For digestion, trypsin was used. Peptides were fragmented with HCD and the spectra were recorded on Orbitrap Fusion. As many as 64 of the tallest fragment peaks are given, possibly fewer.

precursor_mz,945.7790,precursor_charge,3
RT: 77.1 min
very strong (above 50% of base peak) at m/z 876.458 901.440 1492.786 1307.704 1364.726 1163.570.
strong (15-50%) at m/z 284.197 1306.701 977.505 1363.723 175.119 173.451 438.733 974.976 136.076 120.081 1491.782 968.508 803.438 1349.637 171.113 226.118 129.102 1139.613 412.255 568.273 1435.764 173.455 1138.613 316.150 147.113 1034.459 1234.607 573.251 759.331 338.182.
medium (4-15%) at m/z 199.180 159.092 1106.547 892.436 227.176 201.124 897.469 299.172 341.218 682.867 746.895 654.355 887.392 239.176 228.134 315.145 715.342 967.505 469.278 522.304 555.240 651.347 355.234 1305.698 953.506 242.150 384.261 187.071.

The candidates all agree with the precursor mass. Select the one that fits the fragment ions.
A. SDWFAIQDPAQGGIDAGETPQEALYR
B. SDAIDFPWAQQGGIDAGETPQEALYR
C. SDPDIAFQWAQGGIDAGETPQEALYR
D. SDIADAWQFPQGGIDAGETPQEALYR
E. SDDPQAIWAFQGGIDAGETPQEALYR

D, i.e. SDIADAWQFPQGGIDAGETPQEALYR. Count the b and y ions that match: 11 for A, 11 for B, 11 for C, 18 for D and 11 for E.

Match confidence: 99%
Ions assigned:
- 120.081: imm. F
- 136.076: imm. Y
- 159.092: imm. W
- 171.113: internal GI
- 175.119: y1
- 187.071: internal AD
- 226.118: internal PQ
- 228.134: internal GGI
- 315.145: internal WQ
- 316.150: b3
- 338.182: y2
- 438.733: y7 2+
- 522.304: y4
- 555.240: b6-H2O
- 568.273: internal PQGGID
- 573.251: b6
- 651.347: y5
- 759.331: b7
- 876.458: y7
- 887.392: b8
- 892.436: y17-H2O 2+
- 901.440: y17 2+
- 974.976: y18 2+
- 977.505: y8
- 1034.459: b9
- 1106.547: y9
- 1163.570: y10
- 1234.607: y11
- 1349.637: y12